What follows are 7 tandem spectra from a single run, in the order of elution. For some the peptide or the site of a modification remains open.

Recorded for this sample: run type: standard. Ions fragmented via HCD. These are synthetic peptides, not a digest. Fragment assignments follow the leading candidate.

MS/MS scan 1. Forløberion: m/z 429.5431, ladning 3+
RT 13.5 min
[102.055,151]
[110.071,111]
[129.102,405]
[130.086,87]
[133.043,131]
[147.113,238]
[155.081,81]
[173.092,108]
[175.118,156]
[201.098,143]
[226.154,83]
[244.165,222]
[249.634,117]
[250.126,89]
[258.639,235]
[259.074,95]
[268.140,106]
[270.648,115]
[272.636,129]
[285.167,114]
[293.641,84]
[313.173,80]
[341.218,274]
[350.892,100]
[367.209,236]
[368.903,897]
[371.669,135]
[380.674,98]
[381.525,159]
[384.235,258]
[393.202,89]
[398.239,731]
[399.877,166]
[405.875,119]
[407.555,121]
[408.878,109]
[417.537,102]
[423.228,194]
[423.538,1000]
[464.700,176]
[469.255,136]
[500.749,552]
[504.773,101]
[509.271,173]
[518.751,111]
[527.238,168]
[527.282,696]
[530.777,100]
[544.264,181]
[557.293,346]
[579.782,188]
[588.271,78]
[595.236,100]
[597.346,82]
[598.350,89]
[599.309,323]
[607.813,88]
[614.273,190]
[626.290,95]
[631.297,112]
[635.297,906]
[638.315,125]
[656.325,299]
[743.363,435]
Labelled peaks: y(1) +K = 147.113 | y(2) +P = 244.165 | y(3) +P = 341.218 | y(4) +G = 398.239 | y(5) +E = 527.282 | y(6) +E = 656.325 | y(7) +S = 743.363 | y(10)^2 +RVC(+57.02) = 579.782 | b(2) +QR = 285.167 | b(3) +V = 384.235 | b(4) +C(+57.02) = 544.264 | b(4)^2 = 272.636 | b(5) +S = 631.297 | b(6)^2 +E = 380.674 | y(1)-H2O = 129.102 | y(1)-NH3 = 130.086 | y(2)-H2O = 226.154 | y(5)-H2O = 509.271 | y(6)-H2O = 638.315 | b(2)-NH3 = 268.140 | b(3)-NH3 = 367.209 | b(4)-NH3 = 527.238 | b(5)-NH3 = 614.273 | b(6)-H2O^2 = 371.669 | b(8)-H2O^2 = 464.700 | prec-H2O^3 = 423.538 | internal GP = 155.081 | imm. E = 102.055 | imm. C(cam) = 133.043
ID: QRVC(+57.02)SEEGPPK (near certain)
Formula: C52H87N17O19S; Monoisotopic mass: 1285.6085 Da; Error: -0.8 ppm

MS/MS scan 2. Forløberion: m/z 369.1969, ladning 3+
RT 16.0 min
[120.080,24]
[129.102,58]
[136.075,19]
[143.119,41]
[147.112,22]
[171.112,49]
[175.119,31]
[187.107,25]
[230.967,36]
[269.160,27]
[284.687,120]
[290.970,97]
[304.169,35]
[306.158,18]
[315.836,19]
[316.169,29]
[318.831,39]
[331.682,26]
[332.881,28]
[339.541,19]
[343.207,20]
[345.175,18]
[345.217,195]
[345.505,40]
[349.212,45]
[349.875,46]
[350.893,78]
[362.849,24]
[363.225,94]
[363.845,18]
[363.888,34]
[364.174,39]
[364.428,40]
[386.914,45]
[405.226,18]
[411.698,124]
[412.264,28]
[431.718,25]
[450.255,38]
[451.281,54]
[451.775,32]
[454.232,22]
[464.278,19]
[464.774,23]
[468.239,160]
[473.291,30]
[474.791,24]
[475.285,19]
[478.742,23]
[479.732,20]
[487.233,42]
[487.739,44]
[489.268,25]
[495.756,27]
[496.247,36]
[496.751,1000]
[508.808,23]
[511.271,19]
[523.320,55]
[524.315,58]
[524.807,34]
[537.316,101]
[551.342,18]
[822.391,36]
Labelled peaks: y(1) +K = 147.112 | y(7)^2 = 331.682 | y(8) +C(+57.02) = 822.391 | y(8)^2 = 411.698 | y(9)^2 +I = 468.239 | y(10)^2 +G = 496.751 | b(2) +IG = 171.112 | y(1)-H2O = 129.102 | y(2)-NH3 = 187.107 | a(2) = 143.119
ID: IGIC(+57.02)GRTGSGK (near certain)
Formula: C44H80N16O15S; Monoisotopic mass: 1104.5710 Da; Error: -1.9 ppm

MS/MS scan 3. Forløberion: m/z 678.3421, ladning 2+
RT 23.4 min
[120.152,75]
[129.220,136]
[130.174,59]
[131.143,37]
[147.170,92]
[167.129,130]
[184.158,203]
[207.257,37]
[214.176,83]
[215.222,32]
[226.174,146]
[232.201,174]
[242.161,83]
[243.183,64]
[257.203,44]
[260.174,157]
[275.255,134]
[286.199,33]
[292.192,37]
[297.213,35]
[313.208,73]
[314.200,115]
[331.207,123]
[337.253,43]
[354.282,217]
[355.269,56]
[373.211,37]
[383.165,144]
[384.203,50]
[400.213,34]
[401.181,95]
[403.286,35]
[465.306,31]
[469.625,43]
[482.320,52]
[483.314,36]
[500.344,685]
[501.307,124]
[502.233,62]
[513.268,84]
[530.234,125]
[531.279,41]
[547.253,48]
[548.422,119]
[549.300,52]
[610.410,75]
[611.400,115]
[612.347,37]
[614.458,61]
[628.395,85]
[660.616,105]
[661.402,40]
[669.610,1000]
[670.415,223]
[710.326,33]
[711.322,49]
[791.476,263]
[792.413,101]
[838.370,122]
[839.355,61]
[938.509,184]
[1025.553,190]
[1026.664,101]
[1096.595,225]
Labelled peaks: y(7) = 938.509 | y(8) +S = 1025.553 | y(8)^2 = 513.268 | y(9) +A = 1096.595 | b(7)-H2O = 838.370 | b(7)-NH3 = 839.355
ID: QMASFYQPQKK (very likely)
Formula: C61H94N16O17S; Monoisotopic mass: 1354.6704 Da; Error: -0.5 ppm

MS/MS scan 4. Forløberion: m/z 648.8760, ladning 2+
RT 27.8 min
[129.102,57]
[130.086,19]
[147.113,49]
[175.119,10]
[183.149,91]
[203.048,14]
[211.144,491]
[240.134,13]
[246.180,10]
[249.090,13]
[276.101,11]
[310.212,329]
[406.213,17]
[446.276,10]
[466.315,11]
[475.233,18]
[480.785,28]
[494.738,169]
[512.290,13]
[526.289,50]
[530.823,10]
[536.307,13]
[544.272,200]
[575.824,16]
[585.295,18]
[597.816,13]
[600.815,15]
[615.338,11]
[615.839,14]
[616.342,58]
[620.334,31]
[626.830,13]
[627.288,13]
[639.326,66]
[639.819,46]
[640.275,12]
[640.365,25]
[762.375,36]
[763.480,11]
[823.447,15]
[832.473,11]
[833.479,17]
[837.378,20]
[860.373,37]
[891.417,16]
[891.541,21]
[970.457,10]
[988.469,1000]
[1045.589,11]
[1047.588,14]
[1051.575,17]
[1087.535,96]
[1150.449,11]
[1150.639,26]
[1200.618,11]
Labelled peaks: y(1) +K = 147.113 | y(2) +V = 246.180 | y(3) +C(+57.02) = 406.213 | b(2) +PL = 211.144 | b(3) +V = 310.212 | b(4) +R = 466.315 | b(7) +PSL = 763.480 | b(8) +Q = 891.541 | b(8)^2 = 446.276 | b(9) +C(+57.02) = 1051.575 | b(9)^2 = 526.289 | b(10) +V = 1150.639 | b(10)^2 = 575.824 | y(1)-H2O = 129.102 | y(1)-NH3 = 130.086 | a(2) = 183.149 | prec-NH3^2 = 640.365
ID: PLVRPSLQC(+57.02)VK (near certain)
Formula: C57H101N17O15S; Monoisotopic mass: 1295.7384 Da; Error: -0.7 ppm
Probable co-eluting peptide: PLVPEMRPAC(+57.02)K/2 at m/z 649.34, with y(4) = 475.233 | b(5) = 536.307 | y(6) = 762.375 | b(7) = 823.447 | y(7) = 891.417 | y(8) = 988.469 | y(9) = 1087.535 | y(10) = 1200.618

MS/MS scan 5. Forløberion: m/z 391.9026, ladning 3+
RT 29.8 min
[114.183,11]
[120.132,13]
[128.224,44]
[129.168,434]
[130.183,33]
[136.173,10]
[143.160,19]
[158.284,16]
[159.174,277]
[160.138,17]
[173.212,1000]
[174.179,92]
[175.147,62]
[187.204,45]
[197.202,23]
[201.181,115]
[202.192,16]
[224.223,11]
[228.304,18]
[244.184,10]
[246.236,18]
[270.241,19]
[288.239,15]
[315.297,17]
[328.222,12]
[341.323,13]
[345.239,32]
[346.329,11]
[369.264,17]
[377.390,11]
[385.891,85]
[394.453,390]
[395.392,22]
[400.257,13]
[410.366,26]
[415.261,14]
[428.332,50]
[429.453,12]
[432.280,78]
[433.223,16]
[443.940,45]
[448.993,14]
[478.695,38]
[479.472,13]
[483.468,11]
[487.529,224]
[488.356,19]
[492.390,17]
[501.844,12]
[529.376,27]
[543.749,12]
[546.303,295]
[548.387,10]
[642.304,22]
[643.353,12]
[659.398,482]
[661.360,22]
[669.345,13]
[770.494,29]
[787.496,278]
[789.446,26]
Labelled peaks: y(5) = 546.303
ID: SLSVKLNSGLR (toss-up)

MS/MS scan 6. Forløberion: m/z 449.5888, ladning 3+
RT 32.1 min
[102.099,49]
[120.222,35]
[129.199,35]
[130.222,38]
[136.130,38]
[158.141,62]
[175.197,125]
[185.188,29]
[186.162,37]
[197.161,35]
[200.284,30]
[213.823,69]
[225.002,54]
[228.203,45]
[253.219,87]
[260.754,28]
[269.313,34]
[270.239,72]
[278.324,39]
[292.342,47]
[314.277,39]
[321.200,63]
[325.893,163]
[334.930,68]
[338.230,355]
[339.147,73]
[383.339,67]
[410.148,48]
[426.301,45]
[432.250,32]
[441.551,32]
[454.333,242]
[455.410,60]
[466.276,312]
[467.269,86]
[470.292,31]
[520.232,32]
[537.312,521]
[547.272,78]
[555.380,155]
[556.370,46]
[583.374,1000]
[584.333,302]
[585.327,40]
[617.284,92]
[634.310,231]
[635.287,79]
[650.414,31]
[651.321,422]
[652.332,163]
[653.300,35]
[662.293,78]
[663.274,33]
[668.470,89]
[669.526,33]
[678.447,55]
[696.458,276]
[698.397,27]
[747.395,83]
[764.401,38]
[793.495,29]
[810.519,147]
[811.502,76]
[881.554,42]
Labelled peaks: y(5) = 651.321 | y(6) +L = 764.401 | b(8)-H2O^2 = 432.250
ID: LRLAELNAQYR (toss-up)

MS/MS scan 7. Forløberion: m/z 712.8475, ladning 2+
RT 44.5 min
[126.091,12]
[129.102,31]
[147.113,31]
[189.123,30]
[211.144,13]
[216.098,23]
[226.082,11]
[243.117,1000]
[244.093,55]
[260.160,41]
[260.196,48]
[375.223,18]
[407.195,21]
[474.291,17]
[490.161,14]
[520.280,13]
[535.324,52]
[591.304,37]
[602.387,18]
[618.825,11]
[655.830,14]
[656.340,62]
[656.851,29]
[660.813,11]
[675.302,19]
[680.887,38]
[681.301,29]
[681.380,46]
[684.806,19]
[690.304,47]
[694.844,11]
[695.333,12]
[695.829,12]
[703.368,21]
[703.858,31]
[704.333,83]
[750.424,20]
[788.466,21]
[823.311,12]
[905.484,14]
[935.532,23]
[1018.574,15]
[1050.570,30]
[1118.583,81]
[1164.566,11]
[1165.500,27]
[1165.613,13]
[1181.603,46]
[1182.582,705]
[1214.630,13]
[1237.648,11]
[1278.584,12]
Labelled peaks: y(1) +K = 147.113 | y(2) +L = 260.196 | y(3) +D = 375.223 | y(4) +V = 474.291 | y(5) +K = 602.387 | y(6) +W = 788.466 | y(7) +F = 935.532 | y(8) +D = 1050.570 | y(9) +M = 1181.603 | y(9)^2 = 591.304 | y(10)^2 +E = 655.830 | b(2) +NE = 244.093 | b(4) +MD = 490.161 | b(6) +FW = 823.311 | b(9) +KVD = 1165.500 | b(10) +L = 1278.584 | y(1)-H2O = 129.102 | y(9)-NH3 = 1164.566 | b(2)-H2O = 226.082 | a(2) = 216.098 | prec-NH3^2 = 704.333
ID: NEMDFWKVDLK (near certain)
Formula: C65H97N15O19S; Monoisotopic mass: 1423.6806 Da; Error: -0.1 ppm